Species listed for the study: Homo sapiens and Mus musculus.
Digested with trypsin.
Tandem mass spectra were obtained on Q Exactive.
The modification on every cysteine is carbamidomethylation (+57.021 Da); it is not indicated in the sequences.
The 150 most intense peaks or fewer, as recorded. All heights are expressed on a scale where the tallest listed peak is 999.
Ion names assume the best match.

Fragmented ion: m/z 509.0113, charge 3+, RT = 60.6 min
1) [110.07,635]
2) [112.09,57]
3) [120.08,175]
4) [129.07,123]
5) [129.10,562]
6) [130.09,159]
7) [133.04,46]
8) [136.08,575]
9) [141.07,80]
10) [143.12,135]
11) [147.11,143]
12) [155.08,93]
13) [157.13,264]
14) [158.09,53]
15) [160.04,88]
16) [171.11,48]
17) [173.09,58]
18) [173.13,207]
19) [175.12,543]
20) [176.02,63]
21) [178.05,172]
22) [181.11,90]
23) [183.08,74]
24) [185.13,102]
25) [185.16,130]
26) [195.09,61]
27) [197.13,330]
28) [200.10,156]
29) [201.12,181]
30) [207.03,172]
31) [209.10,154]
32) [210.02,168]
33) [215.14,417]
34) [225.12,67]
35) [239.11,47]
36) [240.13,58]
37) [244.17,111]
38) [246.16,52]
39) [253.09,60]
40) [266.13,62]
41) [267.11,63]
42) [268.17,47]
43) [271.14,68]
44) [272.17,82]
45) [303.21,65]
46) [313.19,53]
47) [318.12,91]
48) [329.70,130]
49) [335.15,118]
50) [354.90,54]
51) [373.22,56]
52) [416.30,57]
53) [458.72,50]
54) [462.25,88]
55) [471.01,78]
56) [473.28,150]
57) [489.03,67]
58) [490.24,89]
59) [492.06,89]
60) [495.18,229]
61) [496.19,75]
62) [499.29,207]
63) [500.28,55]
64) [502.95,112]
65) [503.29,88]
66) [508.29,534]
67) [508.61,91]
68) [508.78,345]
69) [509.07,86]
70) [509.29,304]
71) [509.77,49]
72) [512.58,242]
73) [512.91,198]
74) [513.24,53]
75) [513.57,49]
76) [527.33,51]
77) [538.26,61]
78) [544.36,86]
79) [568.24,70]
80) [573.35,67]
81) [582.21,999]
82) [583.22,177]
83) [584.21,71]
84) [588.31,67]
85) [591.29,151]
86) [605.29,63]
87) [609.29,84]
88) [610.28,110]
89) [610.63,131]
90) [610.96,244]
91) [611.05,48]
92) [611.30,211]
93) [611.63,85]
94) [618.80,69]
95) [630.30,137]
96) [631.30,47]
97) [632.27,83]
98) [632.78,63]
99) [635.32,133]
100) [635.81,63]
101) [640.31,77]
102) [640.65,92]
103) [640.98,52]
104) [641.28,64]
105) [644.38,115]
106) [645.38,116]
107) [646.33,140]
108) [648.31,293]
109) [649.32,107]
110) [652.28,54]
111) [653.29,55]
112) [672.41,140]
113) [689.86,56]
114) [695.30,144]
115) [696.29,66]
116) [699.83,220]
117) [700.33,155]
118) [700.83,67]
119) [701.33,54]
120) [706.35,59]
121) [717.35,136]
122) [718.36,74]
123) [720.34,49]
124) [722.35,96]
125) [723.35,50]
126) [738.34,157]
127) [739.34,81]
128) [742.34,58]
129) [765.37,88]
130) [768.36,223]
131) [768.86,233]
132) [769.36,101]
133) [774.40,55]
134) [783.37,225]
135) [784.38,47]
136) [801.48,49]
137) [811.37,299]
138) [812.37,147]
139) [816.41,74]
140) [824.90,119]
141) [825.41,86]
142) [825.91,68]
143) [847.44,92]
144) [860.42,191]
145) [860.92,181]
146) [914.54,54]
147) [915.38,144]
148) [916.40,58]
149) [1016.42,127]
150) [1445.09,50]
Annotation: none
Likeliest peptide: not identified